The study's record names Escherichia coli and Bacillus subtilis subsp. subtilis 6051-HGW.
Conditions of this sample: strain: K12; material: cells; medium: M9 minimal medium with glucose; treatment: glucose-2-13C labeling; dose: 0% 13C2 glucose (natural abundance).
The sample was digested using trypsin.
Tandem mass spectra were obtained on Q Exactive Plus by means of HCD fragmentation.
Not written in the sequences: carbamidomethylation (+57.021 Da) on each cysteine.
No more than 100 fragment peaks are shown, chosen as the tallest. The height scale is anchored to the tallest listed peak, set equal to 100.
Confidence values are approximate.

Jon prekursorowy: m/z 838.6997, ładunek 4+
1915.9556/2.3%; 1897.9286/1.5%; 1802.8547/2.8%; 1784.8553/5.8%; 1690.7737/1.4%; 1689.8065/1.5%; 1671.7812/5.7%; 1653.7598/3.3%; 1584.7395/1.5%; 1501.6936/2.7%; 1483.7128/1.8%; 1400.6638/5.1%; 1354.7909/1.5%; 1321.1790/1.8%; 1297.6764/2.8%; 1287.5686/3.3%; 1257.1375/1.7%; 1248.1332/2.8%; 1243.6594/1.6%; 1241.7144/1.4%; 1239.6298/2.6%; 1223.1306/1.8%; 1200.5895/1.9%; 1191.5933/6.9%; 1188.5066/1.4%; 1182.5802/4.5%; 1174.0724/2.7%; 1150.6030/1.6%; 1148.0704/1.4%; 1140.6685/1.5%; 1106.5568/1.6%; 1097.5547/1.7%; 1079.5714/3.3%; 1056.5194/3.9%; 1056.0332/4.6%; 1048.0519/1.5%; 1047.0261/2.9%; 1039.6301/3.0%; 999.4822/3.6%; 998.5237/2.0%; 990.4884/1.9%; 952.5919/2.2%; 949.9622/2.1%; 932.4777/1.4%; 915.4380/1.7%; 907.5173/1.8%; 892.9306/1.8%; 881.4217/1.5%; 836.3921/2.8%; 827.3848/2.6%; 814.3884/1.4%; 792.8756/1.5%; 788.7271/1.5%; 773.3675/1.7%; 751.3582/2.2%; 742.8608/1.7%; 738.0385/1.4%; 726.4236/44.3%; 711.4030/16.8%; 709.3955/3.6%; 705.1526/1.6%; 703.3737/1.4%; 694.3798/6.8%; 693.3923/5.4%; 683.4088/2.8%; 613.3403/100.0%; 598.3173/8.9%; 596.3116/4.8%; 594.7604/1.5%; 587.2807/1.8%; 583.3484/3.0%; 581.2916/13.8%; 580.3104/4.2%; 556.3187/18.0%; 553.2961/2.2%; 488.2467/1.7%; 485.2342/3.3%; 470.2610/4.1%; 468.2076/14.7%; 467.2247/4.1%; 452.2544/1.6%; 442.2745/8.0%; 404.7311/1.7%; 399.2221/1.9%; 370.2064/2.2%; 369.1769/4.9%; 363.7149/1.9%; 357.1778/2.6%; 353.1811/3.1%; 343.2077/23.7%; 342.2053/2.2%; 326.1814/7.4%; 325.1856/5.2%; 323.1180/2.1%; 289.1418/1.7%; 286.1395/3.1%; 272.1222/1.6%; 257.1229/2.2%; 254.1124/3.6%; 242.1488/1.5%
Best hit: QAGIDLLPVGDFAWYDHVLTTSLLLGNVPAR (prob. 99%)
PTMs: none; Calculated mass: 3350.7663 Da; Precursor error: +1.0 ppm; Intensity explained: 75%; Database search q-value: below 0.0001; Species: Escherichia coli; Neutral mass: 3350.770 Da; Residues the ladder does not order: Q1-G3, P8-V9, G10-D11, F12-A13, W14-H17, P29-R31
Assigned peaks: AGI internal at 242.15 | b3 at 257.12 | VGD internal at 272.12 | GID internal at 286.14 | y3-NH3 at 326.18 | y3 at 343.21 | b4-NH3 at 353.18 | AGID internal at 357.18 | y7 2+ at 363.71 | PVGD internal at 369.18 | b4 at 370.21 | GIDL internal at 399.22 | y4 at 442.27 | b5-H2O at 467.22 | b5-NH3 at 468.21 | b5 at 485.23 | y5 at 556.32 | b6-H2O at 580.31 | b6-NH3 at 581.29 | PVGDFA internal at 587.28 | y6-NH3 at 596.31 | b6 at 598.32 | y6 at 613.34 | a7 at 683.41 | b7-H2O at 693.39 | b7-NH3 at 694.38 | b7 at 711.40 | y7 at 726.42 | b9 at 907.52 | b17 2+ at 949.96 | y9 at 952.59 | b18-H2O 2+ at 990.49 | b18 2+ at 999.48 | y10 at 1039.63 | b19-H2O 2+ at 1047.03 | b19 2+ at 1056.03 | b11 at 1079.57 | b20-H2O 2+ at 1097.55 | b20 2+ at 1106.56 | y11 at 1140.67 | b21-H2O 2+ at 1148.07 | b22-H2O 2+ at 1191.59 | b22 2+ at 1200.59 | y22 2+ at 1223.13 | y12 at 1241.71 | b23-H2O 2+ at 1248.13 | b23 2+ at 1257.14 | b13 at 1297.68 | y24 2+ at 1321.18 | y13 at 1354.79